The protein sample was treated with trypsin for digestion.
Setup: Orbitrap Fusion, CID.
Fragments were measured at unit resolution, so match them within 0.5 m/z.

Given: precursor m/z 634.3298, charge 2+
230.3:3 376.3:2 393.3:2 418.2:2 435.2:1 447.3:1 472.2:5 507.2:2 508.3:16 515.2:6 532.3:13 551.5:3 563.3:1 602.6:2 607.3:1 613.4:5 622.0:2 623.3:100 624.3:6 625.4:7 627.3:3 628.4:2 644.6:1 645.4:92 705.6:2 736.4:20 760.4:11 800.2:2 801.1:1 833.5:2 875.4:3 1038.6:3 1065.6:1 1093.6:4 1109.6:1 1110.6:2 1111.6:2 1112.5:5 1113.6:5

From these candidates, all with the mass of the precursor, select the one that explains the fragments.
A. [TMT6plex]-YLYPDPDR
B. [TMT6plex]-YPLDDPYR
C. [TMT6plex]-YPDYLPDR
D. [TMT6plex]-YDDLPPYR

Best fit: D
Tally of matched b and y ions: 3 for A, 5 for B, 3 for C and 11 for D.

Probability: 0.99
Peak labels:
  393.3 b1+
  435.2 y3+
  508.3 b2+
  515.2 y4-NH3+
  532.3 y4+
  623.3 b3+
  624.3 b3+ M+1
  625.4 precursor-H2O++
  627.3 y5-H2O+
  645.4 y5+
  736.4 b4+
  760.4 y6+
  833.5 b5+
  875.4 y7+
  1093.6 b7+